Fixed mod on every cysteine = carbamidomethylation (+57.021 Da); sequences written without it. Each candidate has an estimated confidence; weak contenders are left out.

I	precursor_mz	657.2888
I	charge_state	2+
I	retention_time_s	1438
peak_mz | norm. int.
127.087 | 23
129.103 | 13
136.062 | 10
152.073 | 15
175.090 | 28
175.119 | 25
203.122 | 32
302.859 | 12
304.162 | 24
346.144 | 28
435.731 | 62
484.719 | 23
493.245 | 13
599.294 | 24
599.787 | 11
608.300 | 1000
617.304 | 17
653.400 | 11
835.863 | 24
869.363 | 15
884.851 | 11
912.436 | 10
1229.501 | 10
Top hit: MVDVGGQRS[Phospho]ER
Match confidence: 0.99
Elemental formula: C48H85N18O21PS
Error: +2.7 ppm
Neutral mass: 1312.563 Da
Order not fixed by the main ion series: M1-D3, G5-S9
Annotation: 175.119 (y1+), 203.122 (a2+), 304.162 (y2+), 346.144 (b3+), 435.731 (y8-H3PO4++), 484.719 (y8++), 493.245 (y9-H3PO4++), 608.300 (p-H3PO4++), 869.363 (y7+), 912.436 (b9-H3PO4+)

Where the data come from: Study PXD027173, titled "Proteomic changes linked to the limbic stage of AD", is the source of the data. Species sampled: Homo sapiens. The sample: material: brain tissue, entorhinal cortex; clinical group: Alzheimer's disease (Braak stage III-IV); extract: Fe(III)-IMAC phosphopeptide enrichment. Proteins were cut into peptides with trypsin. MS2 spectra: HCD, acquired on Q Exactive HF.